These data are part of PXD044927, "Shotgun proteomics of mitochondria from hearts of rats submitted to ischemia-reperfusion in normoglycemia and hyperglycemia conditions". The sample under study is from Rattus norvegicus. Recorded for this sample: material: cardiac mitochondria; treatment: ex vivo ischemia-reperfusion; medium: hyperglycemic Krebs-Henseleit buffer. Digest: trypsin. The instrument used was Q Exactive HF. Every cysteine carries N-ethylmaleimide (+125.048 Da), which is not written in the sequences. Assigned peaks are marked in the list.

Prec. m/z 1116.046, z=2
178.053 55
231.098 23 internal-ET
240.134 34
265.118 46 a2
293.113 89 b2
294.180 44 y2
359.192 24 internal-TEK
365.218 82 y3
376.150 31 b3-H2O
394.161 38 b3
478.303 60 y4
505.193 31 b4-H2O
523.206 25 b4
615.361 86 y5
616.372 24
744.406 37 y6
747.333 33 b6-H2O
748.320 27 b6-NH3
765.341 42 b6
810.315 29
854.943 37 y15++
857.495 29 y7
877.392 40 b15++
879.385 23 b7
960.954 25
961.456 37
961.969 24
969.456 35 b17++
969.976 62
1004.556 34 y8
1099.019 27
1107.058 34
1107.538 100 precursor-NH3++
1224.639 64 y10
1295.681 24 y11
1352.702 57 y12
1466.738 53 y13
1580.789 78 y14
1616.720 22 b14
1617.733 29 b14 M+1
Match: YETEKNNGAGYFLEHLAFK
Confidence: 0.99
Next best: none in contention
Monoisotopic mass: 2230.0695 Da
Source protein: Cytochrome b-c1 complex subunit 1, mitochondrial (Uqcrc1, Q68FY0)
Organism: Rattus norvegicus
Observed mass: 2230.077 Da